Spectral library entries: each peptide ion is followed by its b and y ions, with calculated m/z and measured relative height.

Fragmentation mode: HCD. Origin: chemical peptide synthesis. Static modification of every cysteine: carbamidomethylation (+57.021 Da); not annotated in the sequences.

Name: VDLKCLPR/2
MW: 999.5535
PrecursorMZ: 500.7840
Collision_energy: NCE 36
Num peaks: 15
175.119 7 y(1)
215.103 14 b(2)
272.172 15 y(2)
273.147 1 y(4)^2
328.187 1 b(3)
337.194 25 y(5)^2
385.256 13 y(3)
393.736 16 y(6)^2
451.250 13 y(7)^2
545.286 100 y(4)
616.312 1 b(5)
673.381 46 y(5)
729.396 1 b(6)
786.465 21 y(6)
901.492 17 y(7)

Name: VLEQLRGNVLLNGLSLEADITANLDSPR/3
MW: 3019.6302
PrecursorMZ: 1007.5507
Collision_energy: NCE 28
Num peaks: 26
175.119 46 y(1)
213.160 16 b(2)
272.172 46 y(2)
342.202 8 b(3)
359.204 94 y(3)
474.231 27 y(4)
505.293 28 b(9)^2
561.835 13 b(10)^2
587.315 20 y(5)
675.399 8 b(12)^2
701.358 44 y(6)
703.909 67 b(13)^2
772.395 65 y(7)
873.442 100 y(8)
910.510 25 b(8)
986.527 54 y(9)
1009.579 51 b(9)
1101.553 57 y(10)
1122.663 59 b(10)
1141.603 9 y(22)^2
1172.591 61 y(11)
1235.747 37 b(11)
1301.633 59 y(12)
1414.717 14 y(13)
1501.749 27 y(14)
1519.896 17 b(14)

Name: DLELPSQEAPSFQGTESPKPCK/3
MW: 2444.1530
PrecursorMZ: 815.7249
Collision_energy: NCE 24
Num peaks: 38
147.113 1 y(1)
229.118 41 b(2)
307.143 1 y(2)
358.161 100 b(3)
358.692 1 y(6)^2
404.196 8 y(3)
423.213 1 y(7)^2
471.245 17 b(4)
473.737 1 y(8)^2
502.247 1 y(9)^2
532.291 1 y(4)
566.277 1 y(10)^2
568.298 1 b(5)
629.344 3 y(5)
639.811 1 y(11)^2
655.330 1 b(6)
683.327 1 y(12)^2
716.376 3 y(6)
731.853 10 y(13)^2
767.372 6 y(14)^2
783.388 1 b(7)
831.893 4 y(15)^2
845.419 1 y(7)
895.923 2 y(16)^2
912.431 1 b(8)
939.439 5 y(17)^2
946.466 1 y(8)
983.468 1 b(9)
987.965 90 y(18)^2
1003.488 2 y(9)
1044.507 8 y(19)^2
1109.028 3 y(20)^2
1131.546 1 y(10)
1278.615 1 y(11)
1365.647 1 y(12)
1462.699 6 y(13)
1533.737 1 y(14)
1662.779 1 y(15)

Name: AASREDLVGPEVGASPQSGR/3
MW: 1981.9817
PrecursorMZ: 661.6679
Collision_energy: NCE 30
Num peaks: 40
143.081 1 b(2)
175.119 2 y(1)
232.140 2 y(2)
272.646 11 y(5)^2
316.162 5 y(6)^2
319.172 4 y(3)
372.188 1 b(7)^2
386.215 2 b(4)
421.722 1 b(8)^2
429.725 3 y(9)^2
447.231 2 y(4)
450.233 3 b(9)^2
494.246 1 y(10)^2
498.759 3 b(10)^2
515.257 1 b(5)
542.773 12 y(11)^2
544.284 39 y(5)
563.280 10 b(11)^2
571.283 4 y(12)^2
612.815 3 b(12)^2
630.284 11 b(6)
631.316 30 y(6)
641.325 3 b(13)^2
702.353 24 y(7)
720.360 1 b(15)^2
743.368 23 b(7)
759.374 100 y(8)
842.437 59 b(8)
858.443 23 y(9)
899.458 42 b(9)
920.961 1 y(18)^2
956.480 1 y(19)^2
987.485 6 y(10)
1084.538 3 y(11)
1125.553 21 b(11)
1141.560 4 y(12)
1224.622 2 b(12)
1281.643 1 b(13)
1352.680 1 b(14)
1439.713 1 b(15)

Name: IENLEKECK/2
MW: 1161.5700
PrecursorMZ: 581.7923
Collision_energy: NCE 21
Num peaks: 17
147.113 8 y(1)
243.134 45 b(2)
307.143 63 y(2)
357.177 21 b(3)
436.186 12 y(3)
460.729 100 y(7)^2
470.261 10 b(4)
525.250 51 y(8)^2
564.281 39 y(4)
599.304 16 b(5)
693.324 29 y(5)
727.398 3 b(6)
806.408 17 y(6)
856.441 48 b(7)
920.451 53 y(7)
1016.472 15 b(8)
1049.493 7 y(8)

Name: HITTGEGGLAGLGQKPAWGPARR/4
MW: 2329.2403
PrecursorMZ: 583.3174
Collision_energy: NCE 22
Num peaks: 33
175.119 2 y(1)
251.150 54 b(2)
348.669 3 b(7)^2
352.198 5 b(3)
377.180 13 b(8)^2
408.563 5 y(11)^3
433.722 26 b(9)^2
446.258 7 y(12)^3
453.246 4 b(4)
455.754 4 y(8)^2
465.265 21 y(13)^3
469.241 26 b(10)^2
488.944 38 y(14)^3
497.751 15 b(11)^2
510.267 4 b(5)
519.801 4 y(9)^2
526.639 13 y(15)^3
545.646 2 y(16)^3
564.653 15 y(17)^3
612.341 62 y(11)^2
626.675 8 y(19)^3
639.310 4 b(6)
660.357 10 y(20)^3
668.883 11 y(12)^2
694.040 100 y(21)^3
696.331 3 b(7)
697.394 68 y(13)^2
731.734 14 y(22)^3
732.913 47 y(14)^2
753.353 31 b(8)
866.437 13 b(9)
937.474 4 b(10)
994.495 6 b(11)